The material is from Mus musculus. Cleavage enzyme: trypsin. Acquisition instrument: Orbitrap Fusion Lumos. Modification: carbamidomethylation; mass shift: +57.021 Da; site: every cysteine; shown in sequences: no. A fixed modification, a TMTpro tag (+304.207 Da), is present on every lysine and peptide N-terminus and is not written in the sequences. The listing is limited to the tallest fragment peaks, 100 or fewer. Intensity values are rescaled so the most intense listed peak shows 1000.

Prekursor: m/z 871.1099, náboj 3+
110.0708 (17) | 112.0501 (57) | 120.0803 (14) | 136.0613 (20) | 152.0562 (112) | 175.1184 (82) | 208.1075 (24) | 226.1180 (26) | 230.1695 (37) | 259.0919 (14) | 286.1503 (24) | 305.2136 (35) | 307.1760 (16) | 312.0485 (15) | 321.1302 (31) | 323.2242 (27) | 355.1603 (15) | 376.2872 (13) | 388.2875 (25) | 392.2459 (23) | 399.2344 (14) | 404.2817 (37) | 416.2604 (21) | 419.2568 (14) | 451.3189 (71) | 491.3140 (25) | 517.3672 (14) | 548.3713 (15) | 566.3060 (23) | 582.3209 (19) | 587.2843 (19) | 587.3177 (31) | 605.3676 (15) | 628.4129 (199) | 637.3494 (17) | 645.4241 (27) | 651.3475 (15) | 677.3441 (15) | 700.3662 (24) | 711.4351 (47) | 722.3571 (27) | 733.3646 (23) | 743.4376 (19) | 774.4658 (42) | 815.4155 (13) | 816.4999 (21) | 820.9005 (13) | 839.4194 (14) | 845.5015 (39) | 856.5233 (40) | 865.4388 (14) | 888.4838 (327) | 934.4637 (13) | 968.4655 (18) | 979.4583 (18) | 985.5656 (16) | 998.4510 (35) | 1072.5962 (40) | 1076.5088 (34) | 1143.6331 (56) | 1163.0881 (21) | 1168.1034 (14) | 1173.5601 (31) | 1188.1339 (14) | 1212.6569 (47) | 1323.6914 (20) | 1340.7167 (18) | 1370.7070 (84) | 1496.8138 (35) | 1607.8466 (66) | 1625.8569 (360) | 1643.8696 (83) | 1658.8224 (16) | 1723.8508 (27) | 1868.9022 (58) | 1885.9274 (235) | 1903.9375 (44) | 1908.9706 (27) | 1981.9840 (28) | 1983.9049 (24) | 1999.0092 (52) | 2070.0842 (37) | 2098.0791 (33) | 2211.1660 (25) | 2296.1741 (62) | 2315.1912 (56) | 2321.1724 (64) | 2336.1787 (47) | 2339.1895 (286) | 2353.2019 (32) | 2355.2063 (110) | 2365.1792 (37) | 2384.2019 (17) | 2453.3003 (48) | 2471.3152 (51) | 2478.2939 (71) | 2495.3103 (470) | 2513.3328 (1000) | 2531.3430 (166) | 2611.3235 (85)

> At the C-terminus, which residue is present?
R (arginine).

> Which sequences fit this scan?
GSRPADERQS[Phospho]ASELDLVLQR
Estimated confidence: 98%

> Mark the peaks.
1625.86 y14-H3PO4+
888.48 b6+
1885.93 b15-H3PO4+
628.41 y5+
2611.32 parent+
1370.71 b10-H3PO4+
175.12 y1+
1143.63 y10+
1999.01 b16-H3PO4+
1212.66 y11-H3PO4+
856.52 y7+
1072.60 y9+
305.21 intact tag
1496.81 y13-H3PO4+
2098.08 b17-H3PO4+
587.32 b8++
1908.97 y17-H3PO4+
2211.17 b18-H3PO4+
286.15 y2-NH3+
1983.90 b15+
416.26 y3+
743.44 y6+
1340.72 y12-H3PO4+
985.57 y8+
605.37 b3+
651.35 b9++
865.44 parent-NH3+++
399.23 y3-NH3+